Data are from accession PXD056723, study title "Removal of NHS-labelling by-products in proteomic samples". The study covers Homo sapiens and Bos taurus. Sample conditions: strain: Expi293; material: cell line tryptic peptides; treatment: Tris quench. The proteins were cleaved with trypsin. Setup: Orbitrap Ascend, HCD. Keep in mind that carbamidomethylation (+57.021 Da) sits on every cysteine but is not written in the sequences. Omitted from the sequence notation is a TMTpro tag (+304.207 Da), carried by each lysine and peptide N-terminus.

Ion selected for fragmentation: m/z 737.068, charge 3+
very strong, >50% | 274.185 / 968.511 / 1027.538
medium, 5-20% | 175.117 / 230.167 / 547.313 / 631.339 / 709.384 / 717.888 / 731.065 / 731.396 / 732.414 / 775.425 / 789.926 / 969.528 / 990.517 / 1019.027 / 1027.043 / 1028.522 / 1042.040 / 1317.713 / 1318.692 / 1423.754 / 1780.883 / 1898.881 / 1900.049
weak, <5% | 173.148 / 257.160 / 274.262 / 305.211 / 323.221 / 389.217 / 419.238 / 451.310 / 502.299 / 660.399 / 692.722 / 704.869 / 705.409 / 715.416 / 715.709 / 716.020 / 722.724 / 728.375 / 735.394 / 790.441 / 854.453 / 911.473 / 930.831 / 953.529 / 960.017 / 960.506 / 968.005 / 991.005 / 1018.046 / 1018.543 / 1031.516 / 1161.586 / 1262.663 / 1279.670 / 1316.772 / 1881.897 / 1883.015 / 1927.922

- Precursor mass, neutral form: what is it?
  It is 2208.182 Da, since (m/z − 1.00728) × 3 gives that value.

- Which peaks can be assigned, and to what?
  175.117	y(1)
274.185	y(2)
389.217	y(3)
502.299	y(4)
631.339	y(5)
717.888	y(9)^2
547.313	b(3)
660.399	b(4)
775.425	b(5)
732.414	b(8)^2
789.926	b(9)^2
854.453	b(10)^2
968.511	b(12)^2
1018.046	b(13)^2
257.160	y(2)-NH3
709.384	y(9)-NH3^2
960.017	b(12)-NH3^2
731.065	p-H2O^3
731.396	p-NH3^3
305.211	whole tag
1018.543	b(13)^2 iso1

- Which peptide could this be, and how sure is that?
  NGALDQQKDELDVR
Chance of being right: 99%
Alternative assignments: none found